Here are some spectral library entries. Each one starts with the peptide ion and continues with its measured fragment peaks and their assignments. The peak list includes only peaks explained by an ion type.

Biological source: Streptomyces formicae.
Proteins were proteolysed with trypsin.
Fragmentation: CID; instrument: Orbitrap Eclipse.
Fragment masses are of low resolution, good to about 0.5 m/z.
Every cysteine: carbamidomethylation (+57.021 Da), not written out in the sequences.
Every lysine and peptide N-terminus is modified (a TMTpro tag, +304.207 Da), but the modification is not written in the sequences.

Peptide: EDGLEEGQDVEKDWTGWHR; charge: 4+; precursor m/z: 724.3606
<peaks>
1034.41;23 b7
1027.46;52 b13(2+)
1024.47;23 y14(2+)
977.39;45 b6
959.96;70 y13(2+)
957.41;25 y7
931.37;19 y12(2+)
907.41;22 b18(3+)
867.43;62 y11(2+)
849.40;27 b5 M+1
848.48;100 b5
842.38;24 y6
809.46;39 y10(2+)
759.84;63 y9(2+)
695.28;23 y8(2+)
656.30;35 y5
640.28;20 y13(3+)
606.30;59 b3
555.28;30 y4
549.28;49 b2
540.04;21 y10(3+)
421.71;19 y6(2+)
</peaks>
ID confidence: confident, 99%